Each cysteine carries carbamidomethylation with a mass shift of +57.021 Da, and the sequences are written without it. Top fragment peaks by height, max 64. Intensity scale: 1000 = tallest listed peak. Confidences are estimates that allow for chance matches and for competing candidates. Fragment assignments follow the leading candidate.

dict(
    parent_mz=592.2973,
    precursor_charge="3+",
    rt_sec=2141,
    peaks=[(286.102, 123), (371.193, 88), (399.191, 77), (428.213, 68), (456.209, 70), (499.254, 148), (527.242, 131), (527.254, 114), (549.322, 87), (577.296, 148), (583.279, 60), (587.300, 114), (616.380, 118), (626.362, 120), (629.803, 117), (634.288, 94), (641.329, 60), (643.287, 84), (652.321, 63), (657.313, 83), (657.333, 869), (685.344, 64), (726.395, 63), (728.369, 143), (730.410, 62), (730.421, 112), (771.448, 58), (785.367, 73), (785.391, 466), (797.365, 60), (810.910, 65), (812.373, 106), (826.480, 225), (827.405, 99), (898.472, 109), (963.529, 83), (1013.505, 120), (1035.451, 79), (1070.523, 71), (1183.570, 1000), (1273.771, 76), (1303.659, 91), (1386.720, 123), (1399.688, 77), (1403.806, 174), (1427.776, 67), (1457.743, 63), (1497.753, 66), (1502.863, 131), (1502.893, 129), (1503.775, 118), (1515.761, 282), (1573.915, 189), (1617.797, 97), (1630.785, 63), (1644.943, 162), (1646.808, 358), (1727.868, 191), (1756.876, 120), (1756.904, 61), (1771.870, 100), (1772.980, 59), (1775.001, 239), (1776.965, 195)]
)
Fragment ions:
* 626.362 = y5+
* 826.480 = y7+ +SL
* 963.529 = y8+ +H
* 1386.720 = y11+ +EFF
* 1515.761 = y12+ +E
* 1646.808 = y13+ +M
* 812.373 = b6+
* 1399.688 = b11+
* 685.344 = y11-NH3++
* 1497.753 = y12-H2O+
Match: KMEEFFHSLHIQTK (prob. 90%)
Elemental formula: C81H123N21O22S; Bond coverage: 7 of 13; Stretches of unproven order: E4-F6, S8-L9, H10-I11, Q12-K14

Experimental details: Source species: Chryseobacterium nematophagum. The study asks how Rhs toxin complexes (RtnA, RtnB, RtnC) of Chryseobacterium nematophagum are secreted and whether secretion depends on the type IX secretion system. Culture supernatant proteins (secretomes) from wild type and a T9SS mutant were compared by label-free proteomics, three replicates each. The sample was digested using trypsin. Run on timsTOF HT.